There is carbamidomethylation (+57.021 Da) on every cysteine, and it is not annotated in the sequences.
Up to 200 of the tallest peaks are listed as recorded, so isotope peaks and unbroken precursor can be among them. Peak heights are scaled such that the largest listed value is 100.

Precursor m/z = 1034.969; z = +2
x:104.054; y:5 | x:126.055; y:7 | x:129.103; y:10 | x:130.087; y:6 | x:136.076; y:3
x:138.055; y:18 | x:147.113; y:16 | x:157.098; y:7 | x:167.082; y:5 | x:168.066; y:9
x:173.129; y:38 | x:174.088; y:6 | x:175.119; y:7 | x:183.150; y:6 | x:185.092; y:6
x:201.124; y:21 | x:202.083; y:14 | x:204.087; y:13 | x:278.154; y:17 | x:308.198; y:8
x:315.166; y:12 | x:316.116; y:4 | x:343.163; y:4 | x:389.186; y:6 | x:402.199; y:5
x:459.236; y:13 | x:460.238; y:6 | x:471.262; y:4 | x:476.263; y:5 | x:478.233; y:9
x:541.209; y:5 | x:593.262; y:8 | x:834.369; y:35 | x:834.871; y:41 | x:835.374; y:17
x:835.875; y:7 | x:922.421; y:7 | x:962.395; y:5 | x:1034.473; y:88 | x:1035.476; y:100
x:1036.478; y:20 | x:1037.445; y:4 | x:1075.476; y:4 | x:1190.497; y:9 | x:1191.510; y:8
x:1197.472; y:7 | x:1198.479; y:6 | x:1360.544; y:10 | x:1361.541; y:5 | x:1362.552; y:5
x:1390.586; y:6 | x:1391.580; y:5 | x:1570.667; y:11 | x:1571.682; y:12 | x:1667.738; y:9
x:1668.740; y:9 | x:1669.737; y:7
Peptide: SINSPPLYCDSEIDAEMK
Certainty: 0.99
Elemental formula: C87H137N21O33S2 | Calculated mass: 2067.9129 Da | Matched intensity: 54% | Backbone bonds with an ion: 12 of 17 | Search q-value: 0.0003 | Source protein: Vitamin D-binding protein (GC, F6T0P6) | Residues: 468-485 | Species: Equus caballus | Specificity: one end was not made by the enzyme
Annotation: 147.113 [y1+ +K], 278.154 [y2+ +M], 478.233 [y4+ +AE], 593.262 [y5+ +D], 922.421 [y8+ +SEI], 1037.445 [y9+ +D], 1197.472 [y10+ +C], 1360.544 [y11+ +Y], 1570.667 [y13+ +PL], 1667.738 [y14+ +P], 834.369 [y14++], 201.124 [b2+ +SI], 315.166 [b3+ +N], 402.199 [b4+ +S], 129.103 [y1-H2O+], 130.087 [y1-NH3+], 389.186 [y3-H2O+], 173.129 [a2+], 157.098 [SP-CO internal], 167.082 [SP-H2O internal], 174.088 [NS-CO internal], 185.092 [SP internal], 202.083 [NS internal], 308.198 [PPL internal], 316.116 [DAE internal], 471.262 [PPLY internal], 104.054 [imm(M)], 136.076 [imm(Y)], 834.871 [y14++ M+1], 835.374 [y14++ M+2], 835.875 [y14++ M+3], 1198.479 [y10+ M+1], 1361.541 [y11+ M+1], 1362.552 [y11+ M+2], 1571.682 [y13+ M+1], 1668.740 [y14+ M+1], 1669.737 [y14+ M+2]

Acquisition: The sample was obtained from Equus caballus. Experimental condition: material: synovial fluid; extract: ProteoMiner depleted. Proteolysis was carried out with trypsin. The instrument used was Q Exactive.